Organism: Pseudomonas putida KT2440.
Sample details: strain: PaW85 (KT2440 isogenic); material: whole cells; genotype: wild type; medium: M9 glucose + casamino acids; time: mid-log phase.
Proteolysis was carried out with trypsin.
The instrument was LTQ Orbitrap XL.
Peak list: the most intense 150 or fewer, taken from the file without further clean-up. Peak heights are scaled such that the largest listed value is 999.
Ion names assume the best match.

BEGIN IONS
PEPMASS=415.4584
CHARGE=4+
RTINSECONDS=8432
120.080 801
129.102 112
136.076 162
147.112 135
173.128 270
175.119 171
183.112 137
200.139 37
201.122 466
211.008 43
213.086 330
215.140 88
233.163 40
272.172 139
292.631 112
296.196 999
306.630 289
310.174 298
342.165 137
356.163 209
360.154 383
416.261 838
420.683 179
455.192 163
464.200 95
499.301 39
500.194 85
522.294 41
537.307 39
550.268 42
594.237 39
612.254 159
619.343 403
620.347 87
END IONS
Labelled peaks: 147.11 y1; 522.29 y4; 619.34 y5; 310.17 y5^2; 612.25 b5; 306.63 b5^2; 356.16 b6^2; 420.68 b7^2; 464.20 b8^2; 129.10 y1-H2O; 594.24 b5-H2O; 455.19 b8-H2O^2; 173.13 SL-CO internal; 183.11 SL-H2O internal; 201.12 SL internal; 213.09 PD internal; 360.15 PDF internal; 120.08 F immonium; 136.08 Y immonium; 620.35 y5 iso1
Best hit: HSHSYVESLPDFIK
Est. probability: 0.99
Close rivals: nothing close
Modified residues: none
Theoretical neutral mass: 1657.8100 Da
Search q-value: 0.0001
Protein match: Acetolactate synthase (ilvI, Q88DY8)
Organism: Pseudomonas putida